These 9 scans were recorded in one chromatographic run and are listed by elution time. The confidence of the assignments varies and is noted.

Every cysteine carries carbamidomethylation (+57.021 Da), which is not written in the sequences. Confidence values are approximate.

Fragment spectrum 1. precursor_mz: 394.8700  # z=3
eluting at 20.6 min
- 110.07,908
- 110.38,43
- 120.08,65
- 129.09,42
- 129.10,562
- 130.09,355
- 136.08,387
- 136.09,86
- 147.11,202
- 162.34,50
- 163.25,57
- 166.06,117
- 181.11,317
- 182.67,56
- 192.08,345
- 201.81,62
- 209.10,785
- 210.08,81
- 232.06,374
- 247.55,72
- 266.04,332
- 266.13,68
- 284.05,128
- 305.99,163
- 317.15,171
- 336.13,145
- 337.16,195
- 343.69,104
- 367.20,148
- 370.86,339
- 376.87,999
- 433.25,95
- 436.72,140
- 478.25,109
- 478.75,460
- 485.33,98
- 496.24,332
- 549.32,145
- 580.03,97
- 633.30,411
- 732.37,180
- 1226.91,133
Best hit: AHQLVHEGYK via the M+1 peak
Estimated confidence: high
Monoisotopic mass: 1180.5989 Da | Organism: Homo sapiens
Annotation: 147.11 is y1; 367.20 is y3; 496.24 is y4; 633.30 is y5; 317.15 is y5++; 732.37 is y6; 370.86 is y9+++; 209.10 is b2; 337.16 is b3; 549.32 is b5; 343.69 is b6++; 436.72 is b8++; 129.10 is y1-H2O; 130.09 is y1-NH3; 478.75 is y8-NH3++; 181.11 is a2; 266.13 is int. HQ; 110.07 is immonium H; 136.08 is immonium Y

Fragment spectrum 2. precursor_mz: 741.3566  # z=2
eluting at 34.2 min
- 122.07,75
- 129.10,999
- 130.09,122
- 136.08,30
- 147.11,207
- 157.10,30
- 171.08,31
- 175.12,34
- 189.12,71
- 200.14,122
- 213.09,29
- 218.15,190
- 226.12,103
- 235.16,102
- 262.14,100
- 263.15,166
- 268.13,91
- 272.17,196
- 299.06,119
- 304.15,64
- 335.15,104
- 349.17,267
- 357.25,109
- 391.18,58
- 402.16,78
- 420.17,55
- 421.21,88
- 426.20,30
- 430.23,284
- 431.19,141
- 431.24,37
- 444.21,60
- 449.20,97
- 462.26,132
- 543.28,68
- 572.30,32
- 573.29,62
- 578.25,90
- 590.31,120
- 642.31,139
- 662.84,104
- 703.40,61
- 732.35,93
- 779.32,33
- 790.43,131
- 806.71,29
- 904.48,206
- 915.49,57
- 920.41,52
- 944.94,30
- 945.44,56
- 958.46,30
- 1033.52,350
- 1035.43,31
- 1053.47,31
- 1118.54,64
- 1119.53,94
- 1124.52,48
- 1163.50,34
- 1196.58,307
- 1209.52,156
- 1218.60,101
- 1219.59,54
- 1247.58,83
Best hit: (ac)-DKYENSIQISDK
Estimated confidence: very high
Monoisotopic mass: 1480.7046 Da | Organism: Homo sapiens
Annotation: 147.11 is y1; 262.14 is y2; 349.17 is y3; 462.26 is y4; 590.31 is y5; 703.40 is y6; 790.43 is y7; 904.48 is y8; 1033.52 is y9; 1196.58 is y10; 662.84 is y11++; 449.20 is b3; 578.25 is b4; 779.32 is b6; 129.10 is y1-H2O; 130.09 is y1-NH3; 572.30 is y5-H2O; 573.29 is y5-NH3; 268.13 is b2-H2O; 421.21 is a3; 732.35 is parent-H2O++; 136.08 is immonium Y

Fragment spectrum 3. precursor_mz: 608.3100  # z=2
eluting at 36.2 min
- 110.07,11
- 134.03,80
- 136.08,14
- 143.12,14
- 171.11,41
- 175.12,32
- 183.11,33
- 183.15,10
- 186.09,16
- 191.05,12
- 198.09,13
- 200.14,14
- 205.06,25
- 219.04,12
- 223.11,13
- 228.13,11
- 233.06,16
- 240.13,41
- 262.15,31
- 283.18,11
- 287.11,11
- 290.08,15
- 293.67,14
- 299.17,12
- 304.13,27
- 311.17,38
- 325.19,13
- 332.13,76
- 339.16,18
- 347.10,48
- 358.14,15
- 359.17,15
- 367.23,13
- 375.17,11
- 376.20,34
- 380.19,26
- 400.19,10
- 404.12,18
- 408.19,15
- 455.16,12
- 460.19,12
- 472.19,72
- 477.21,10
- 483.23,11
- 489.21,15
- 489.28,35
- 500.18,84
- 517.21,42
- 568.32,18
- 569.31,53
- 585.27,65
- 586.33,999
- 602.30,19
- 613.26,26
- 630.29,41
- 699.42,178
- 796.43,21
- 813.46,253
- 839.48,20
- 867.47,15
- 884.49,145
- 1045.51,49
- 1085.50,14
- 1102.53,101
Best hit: LGCAN(deam)LPLNSR
Estimated confidence: very high
Monoisotopic mass: 1214.6078 Da | Organism: Homo sapiens
Annotation: 175.12 is y1; 262.15 is y2; 376.20 is y3; 489.28 is y4; 586.33 is y5; 293.67 is y5++; 699.42 is y6; 1045.51 is y9; 1102.53 is y10; 171.11 is b2; 517.21 is b5; 630.29 is b6; 359.17 is y3-NH3; 568.32 is y5-H2O; 569.31 is y5-NH3; 796.43 is y7-H2O; 867.47 is y8-H2O; 1085.50 is y10-NH3; 500.18 is b5-NH3; 613.26 is b6-NH3; 143.12 is a2; 489.21 is a5; 602.30 is a6; 200.14 is int. LN-CO; 228.13 is int. LN; 325.19 is int. PLN; 347.10 is int. CAN(deam); 404.12 is int. GCAN(deam); 460.19 is int. CAN(deam)L

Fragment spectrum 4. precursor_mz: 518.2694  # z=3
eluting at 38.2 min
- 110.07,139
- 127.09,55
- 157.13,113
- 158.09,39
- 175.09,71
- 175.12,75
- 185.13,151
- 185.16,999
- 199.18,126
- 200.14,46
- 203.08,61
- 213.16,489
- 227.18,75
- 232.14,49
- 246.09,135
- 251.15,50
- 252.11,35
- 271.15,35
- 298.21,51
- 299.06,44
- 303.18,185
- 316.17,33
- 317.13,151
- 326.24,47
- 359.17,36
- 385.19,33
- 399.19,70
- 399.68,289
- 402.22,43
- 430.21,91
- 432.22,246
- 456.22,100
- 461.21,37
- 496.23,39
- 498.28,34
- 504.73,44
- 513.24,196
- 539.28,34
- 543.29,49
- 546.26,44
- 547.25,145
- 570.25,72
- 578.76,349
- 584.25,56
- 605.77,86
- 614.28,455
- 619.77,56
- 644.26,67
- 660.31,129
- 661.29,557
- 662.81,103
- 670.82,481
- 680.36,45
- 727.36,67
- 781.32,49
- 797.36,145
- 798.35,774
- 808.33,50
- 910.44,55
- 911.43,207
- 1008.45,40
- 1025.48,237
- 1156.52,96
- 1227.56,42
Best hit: VLLAMNLHNN(deam)EAGR
Estimated confidence: high
Other candidates: VLLAMNLHN(deam)NEAGR, very low
Monoisotopic mass: 1551.7828 Da | Organism: Homo sapiens
Annotation for the leading candidate: 175.12 is y1; 232.14 is y2; 303.18 is y3; 432.22 is y4; 547.25 is y5; 661.29 is y6; 798.35 is y7; 399.68 is y7++; 911.43 is y8; 456.22 is y8++; 1025.48 is y9; 513.24 is y9++; 1156.52 is y10; 578.76 is y10++; 1227.56 is y11; 614.28 is y11++; 670.82 is y12++; 727.36 is y13++; 213.16 is b2; 326.24 is b3; 158.09 is y1-NH3; 644.26 is y6-NH3; 781.32 is y7-NH3; 1008.45 is y9-NH3; 504.73 is y9-NH3++; 570.25 is y10-NH3++; 605.77 is y11-NH3++; 185.16 is a2; 157.13 is int. LA-CO; 175.09 is int. AM-CO; 185.13 is int. LA; 199.18 is int. LL-CO; 203.08 is int. AM; 227.18 is int. LL; 246.09 is int. MN; 251.15 is int. LH; 252.11 is int. HN; 298.21 is int. LLA; 316.17 is int. LAM; 317.13 is int. AMN; 359.17 is int. MNL; 430.21 is int. LAMN; 496.23 is int. MNLH; 110.07 is immonium H

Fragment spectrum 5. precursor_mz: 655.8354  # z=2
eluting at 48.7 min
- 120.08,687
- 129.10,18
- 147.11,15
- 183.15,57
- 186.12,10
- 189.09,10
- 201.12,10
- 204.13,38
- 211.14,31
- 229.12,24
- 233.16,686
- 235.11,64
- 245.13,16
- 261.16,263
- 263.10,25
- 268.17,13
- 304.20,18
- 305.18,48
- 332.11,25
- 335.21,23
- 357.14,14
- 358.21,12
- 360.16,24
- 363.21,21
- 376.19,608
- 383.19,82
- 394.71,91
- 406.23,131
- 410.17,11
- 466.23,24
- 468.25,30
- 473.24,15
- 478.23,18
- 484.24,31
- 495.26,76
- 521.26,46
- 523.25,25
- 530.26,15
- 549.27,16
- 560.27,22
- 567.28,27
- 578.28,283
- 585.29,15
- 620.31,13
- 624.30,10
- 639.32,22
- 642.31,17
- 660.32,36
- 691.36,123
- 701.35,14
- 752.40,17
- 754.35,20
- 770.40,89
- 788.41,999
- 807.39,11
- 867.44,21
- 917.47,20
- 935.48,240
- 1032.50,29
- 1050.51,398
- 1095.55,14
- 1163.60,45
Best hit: FLDFPIGN(deam)TTGK
Estimated confidence: very high
Monoisotopic mass: 1309.6554 Da | Organism: Homo sapiens
Annotation: 147.11 is y1; 204.13 is y2; 305.18 is y3; 406.23 is y4; 521.26 is y5; 578.28 is y6; 691.36 is y7; 788.41 is y8; 394.71 is y8++; 935.48 is y9; 468.25 is y9++; 1050.51 is y10; 1163.60 is y11; 261.16 is b2; 376.19 is b3; 523.25 is b4; 620.31 is b5; 129.10 is y1-H2O; 186.12 is y2-H2O; 560.27 is y6-H2O; 770.40 is y8-H2O; 917.47 is y9-H2O; 1032.50 is y10-H2O; 233.16 is a2; 495.26 is a4; 183.15 is int. PI-CO; 201.12 is int. LD-CO; 211.14 is int. PI; 229.12 is int. LD; 235.11 is int. DF-CO; 245.13 is int. FP; 263.10 is int. DF; 268.17 is int. PIG; 358.21 is int. FPI; 360.16 is int. DFP; 383.19 is int. PIGN(deam); 473.24 is int. LDFP; 484.24 is int. PIGN(deam)T; 585.29 is int. PIGN(deam)TT; 120.08 is immonium F

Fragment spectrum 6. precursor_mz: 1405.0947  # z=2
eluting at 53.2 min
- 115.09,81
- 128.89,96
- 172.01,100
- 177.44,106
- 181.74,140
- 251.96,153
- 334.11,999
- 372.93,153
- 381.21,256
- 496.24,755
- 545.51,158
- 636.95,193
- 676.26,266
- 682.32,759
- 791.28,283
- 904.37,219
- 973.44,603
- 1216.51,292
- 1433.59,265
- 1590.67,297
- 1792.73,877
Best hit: ADM(ox)VNEDLLSDGTSENESGFWDSFK
Estimated confidence: high
Monoisotopic mass: 2808.1708 Da | Organism: Homo sapiens
Annotation: 381.21 is y3; 496.24 is y4; 682.32 is y5; 973.44 is y8; 1590.67 is y14; 1792.73 is y16; 334.11 is b3; 676.26 is b6; 791.28 is b7; 904.37 is b8

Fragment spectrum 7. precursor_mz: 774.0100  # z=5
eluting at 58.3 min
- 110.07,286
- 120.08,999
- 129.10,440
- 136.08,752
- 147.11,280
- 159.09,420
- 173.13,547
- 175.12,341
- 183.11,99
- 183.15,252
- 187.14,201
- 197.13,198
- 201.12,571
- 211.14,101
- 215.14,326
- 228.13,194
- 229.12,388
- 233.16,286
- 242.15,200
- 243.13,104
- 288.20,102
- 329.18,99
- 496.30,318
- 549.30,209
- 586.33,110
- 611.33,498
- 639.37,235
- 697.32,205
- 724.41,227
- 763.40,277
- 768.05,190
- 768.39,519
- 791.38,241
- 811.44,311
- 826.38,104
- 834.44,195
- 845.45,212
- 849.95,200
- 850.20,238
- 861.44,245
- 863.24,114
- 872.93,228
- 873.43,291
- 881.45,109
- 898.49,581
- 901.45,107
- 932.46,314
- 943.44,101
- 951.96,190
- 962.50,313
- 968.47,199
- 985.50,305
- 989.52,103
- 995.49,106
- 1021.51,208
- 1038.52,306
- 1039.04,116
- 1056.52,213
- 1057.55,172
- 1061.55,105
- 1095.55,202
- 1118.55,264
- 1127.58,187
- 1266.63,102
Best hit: LDLQWSLEGHQLGVVSVDISHTLPIAASSSLDAHIR via the M+1 peak
Estimated confidence: low
Other candidates: LDLQ(deam)WSLEGHQLGVVSVDISHTLPIAASSSLDAHIR, very low; LDLQWSLEGHQ(deam)LGVVSVDISHTLPIAASSSLDAHIR, very low
Organism: Homo sapiens
Annotation for the leading candidate: 175.12 is y1; 288.20 is y2; 496.30 is y4; 611.33 is y5; 724.41 is y6; 811.44 is y7; 1127.58 is y11; 229.12 is b2; 985.50 is b8; 881.45 is y8-NH3; 968.47 is b8-NH3; 201.12 is a2; 110.07 is immonium H; 159.09 is immonium W

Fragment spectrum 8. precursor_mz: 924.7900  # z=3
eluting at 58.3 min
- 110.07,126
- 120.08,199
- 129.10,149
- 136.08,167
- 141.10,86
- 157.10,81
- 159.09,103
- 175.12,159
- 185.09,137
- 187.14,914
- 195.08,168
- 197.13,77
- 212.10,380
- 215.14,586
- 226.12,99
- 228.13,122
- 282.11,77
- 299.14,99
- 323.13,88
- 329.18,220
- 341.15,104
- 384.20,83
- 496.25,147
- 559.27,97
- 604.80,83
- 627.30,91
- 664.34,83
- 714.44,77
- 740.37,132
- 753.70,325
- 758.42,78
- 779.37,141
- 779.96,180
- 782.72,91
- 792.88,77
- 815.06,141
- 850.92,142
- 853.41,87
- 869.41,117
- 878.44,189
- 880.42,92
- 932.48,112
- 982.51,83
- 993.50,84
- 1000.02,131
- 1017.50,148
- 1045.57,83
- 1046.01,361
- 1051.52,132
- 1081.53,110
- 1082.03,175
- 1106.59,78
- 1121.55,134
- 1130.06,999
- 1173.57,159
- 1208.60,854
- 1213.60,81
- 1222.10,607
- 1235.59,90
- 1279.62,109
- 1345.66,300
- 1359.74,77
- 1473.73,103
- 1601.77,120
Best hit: TLNPSPAGWFVQQHPELELMSSFR via the M+1 peak
Estimated confidence: moderate
Other candidates: TLN(deam)PSPAGWFVQQHPELELMSSFR, very low
Organism: Homo sapiens
Annotation for the leading candidate: 175.12 is y1; 496.25 is y4; 627.30 is y5; 740.37 is y6; 869.41 is y7; 982.51 is y8; 1208.60 is y10; 604.80 is y10++; 1345.66 is y11; 1473.73 is y12; 1601.77 is y13; 850.92 is y14++; 1017.50 is y16++; 1046.01 is y17++; 1081.53 is y18++; 1130.06 is y19++; 1173.57 is y20++; 1222.10 is y21++; 815.06 is y21+++; 215.14 is b2; 329.18 is b3; 792.88 is y13-NH3++; 1121.55 is y19-NH3++; 1213.60 is y21-NH3++; 197.13 is b2-H2O; 664.34 is b7-NH3; 187.14 is a2; 157.10 is int. PS-CO; 185.09 is int. PS; 212.10 is int. NP; 226.12 is int. PAG; 228.13 is int. LN; 299.14 is int. NPS; 559.27 is int. PAGWF; 110.07 is immonium H; 120.08 is immonium F; 159.09 is immonium W; 1082.03 is y18++ isotope

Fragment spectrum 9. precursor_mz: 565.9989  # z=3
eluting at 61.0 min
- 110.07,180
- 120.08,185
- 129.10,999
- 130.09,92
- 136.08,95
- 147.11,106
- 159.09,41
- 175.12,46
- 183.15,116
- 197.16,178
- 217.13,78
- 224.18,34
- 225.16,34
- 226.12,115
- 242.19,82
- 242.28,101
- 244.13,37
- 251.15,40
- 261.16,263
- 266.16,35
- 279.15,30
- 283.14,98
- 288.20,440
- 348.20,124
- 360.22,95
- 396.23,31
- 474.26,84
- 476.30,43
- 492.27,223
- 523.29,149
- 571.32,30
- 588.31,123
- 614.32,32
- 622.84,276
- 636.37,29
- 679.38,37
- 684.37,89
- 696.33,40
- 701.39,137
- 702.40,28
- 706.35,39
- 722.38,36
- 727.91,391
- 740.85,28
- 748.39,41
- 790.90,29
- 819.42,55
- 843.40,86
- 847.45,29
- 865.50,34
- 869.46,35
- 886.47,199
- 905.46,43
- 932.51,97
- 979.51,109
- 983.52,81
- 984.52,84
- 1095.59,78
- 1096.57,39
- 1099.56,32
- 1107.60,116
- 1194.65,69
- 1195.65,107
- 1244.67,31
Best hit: KIPIHKDDLLYVNK
Estimated confidence: very high
Monoisotopic mass: 1694.9719 Da | Organism: Homo sapiens
Annotation: 147.11 is y1; 261.16 is y2; 360.22 is y3; 523.29 is y4; 636.37 is y5; 979.51 is y8; 1107.60 is y9; 1244.67 is y10; 622.84 is y10++; 679.38 is y11++; 727.91 is y12++; 242.19 is b2; 474.26 is b8++; 129.10 is y1-H2O; 130.09 is y1-NH3; 244.13 is y2-NH3; 847.45 is y7-NH3; 614.32 is y10-NH3++; 224.18 is b2-H2O; 225.16 is b2-NH3; 348.20 is int. PIH; 476.30 is int. PIHK; 110.07 is immonium H; 136.08 is immonium Y

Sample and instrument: Species sampled: Homo sapiens. Digestion: trypsin. Fragmented by HCD.